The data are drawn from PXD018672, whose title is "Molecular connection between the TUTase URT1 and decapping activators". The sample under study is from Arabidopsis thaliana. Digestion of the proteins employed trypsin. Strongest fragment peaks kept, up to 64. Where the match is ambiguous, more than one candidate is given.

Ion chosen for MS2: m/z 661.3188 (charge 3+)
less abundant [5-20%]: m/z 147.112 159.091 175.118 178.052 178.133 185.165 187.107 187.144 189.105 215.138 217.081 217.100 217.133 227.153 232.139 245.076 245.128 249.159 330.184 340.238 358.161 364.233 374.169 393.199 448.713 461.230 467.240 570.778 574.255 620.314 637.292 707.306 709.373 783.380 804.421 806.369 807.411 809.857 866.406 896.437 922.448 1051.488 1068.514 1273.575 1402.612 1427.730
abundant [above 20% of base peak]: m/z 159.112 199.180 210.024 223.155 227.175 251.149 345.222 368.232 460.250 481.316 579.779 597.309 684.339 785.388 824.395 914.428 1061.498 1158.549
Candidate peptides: {"HLICIEDPFETSHDLGR": "99%"}
Formula: C86H132N24O28S | Monoisotopic mass: 1980.9364 Da | Precursor error: -0.9 ppm | Observed mass: 1980.935 Da
Peak identities:
175.118 → y1 +R
232.139 → y2 +G
345.222 → y3 +L
460.250 → y4 +D
597.309 → y5 +H
684.339 → y6 +S
785.388 → y7 +T
393.199 → y7++
914.428 → y8 +E
1061.498 → y9 +F
1158.549 → y10 +P
579.779 → y10++
1273.575 → y11 +D
637.292 → y11++
1402.612 → y12 +E
809.857 → y14++ +CI
866.406 → y15++ +I
251.149 → b2 +HL
364.233 → b3 +I
467.240 → b4 +C
709.373 → b6 +IE
824.395 → b7 +D
461.230 → b8++ +P
1068.514 → b9 +F
448.713 → y8-H2O++
570.778 → y10-H2O++
223.155 → a2
189.105 → int IC-CO
199.180 → int LI-CO
217.081 → int ED-CO
217.100 → int IC
217.133 → int PF-CO
227.175 → int LI
245.076 → int ED
245.128 → int PF
330.184 → int LIC
358.161 → int IED
374.169 → int PFE